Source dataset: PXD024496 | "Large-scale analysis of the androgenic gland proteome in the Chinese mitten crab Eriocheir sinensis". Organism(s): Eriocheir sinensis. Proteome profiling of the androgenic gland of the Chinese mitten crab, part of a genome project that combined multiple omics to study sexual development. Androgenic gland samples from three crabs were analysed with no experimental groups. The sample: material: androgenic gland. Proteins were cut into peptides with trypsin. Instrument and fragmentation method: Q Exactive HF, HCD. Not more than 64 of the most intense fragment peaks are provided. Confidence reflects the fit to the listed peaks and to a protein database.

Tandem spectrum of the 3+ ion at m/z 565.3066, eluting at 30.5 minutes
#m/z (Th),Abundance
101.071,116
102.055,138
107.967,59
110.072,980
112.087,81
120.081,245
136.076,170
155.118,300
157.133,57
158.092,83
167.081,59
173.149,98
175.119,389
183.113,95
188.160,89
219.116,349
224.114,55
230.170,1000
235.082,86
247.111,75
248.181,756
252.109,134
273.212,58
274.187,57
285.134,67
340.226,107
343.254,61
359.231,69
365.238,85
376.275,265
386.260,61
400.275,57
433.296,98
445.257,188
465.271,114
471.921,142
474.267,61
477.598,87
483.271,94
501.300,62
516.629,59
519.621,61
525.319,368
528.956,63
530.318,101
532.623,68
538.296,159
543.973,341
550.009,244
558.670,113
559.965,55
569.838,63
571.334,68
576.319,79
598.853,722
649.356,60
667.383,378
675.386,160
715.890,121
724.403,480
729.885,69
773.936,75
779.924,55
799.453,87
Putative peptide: M[+15.9949]VNHFLQEFK[+229.1629]R (prob. 0.99)
PTMs: oxidation on M1 and a TMT 6/10/11-plex tag on K10
Theoretical neutral mass: 1692.8973 Da
Precursor error: +0.4 ppm
Share of listed intensity explained: 57%
Cleavages seen: 7 of 10
Protein: Heat shock 70 kDa protein cognate 4 (HSP70, B5AMI7)
Protein positions: 237-247
Residues the ladder does not order: L6-E8, F9-K10
Assignments: {"imm Q": 101.071, "imm E": 102.055, "imm H": 110.072, "imm R-NH3": 112.087, "imm F": 120.081, "y1-NH3": 158.092, "y1": 175.119, "b2-CH4SO": 183.113, "a2": 219.116, "intact tag": 230.170, "b2": 247.111, "y3(2+)": 340.226, "y8(3+)": 445.257, "y9(3+)": 483.271, "y6(2+)": 525.319, "precursor-CH4SO(3+)": 543.973, "y7(2+)": 598.853, "y8(2+)": 667.383, "y9-NH3(2+)": 715.890, "y9(2+)": 724.403, "y10(2+)": 773.936}